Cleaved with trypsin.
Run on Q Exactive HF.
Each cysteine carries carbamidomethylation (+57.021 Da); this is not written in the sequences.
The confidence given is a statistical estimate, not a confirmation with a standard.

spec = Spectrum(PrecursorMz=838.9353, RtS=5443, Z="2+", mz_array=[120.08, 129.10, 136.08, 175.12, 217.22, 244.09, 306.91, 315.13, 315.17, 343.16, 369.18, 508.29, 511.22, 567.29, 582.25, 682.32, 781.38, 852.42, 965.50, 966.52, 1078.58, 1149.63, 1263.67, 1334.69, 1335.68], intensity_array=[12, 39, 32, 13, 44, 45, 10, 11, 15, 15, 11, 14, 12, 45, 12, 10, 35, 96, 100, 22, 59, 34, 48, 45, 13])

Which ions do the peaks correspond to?
mz,ion
136.08,Y immonium
175.12,y1
244.09,b3
315.17,a4
343.16,b4
511.22,b6-NH3
567.29,y4
582.25,b7-NH3
682.32,y5
781.38,y6
852.42,y7
965.50,y8
1078.58,y9
1149.63,y10
1263.67,y11
1334.69,y12

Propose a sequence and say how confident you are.
* AGDVANALLAVDQYTR (almost certain)

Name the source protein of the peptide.
Glycerol dehydrogenase (gldA, Q8DVJ3), residues 346 to 361.

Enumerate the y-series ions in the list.
y1, y4, y5, y6, y7, y8, y9, y10, y11 and y12.

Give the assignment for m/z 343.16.
The signal at m/z 343.16 corresponds to b4, namely the first 4 residues (AGDV), charge 1+.

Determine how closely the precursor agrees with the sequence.
From the calculated m/z, 838.9338, an error of +1.8 ppm follows.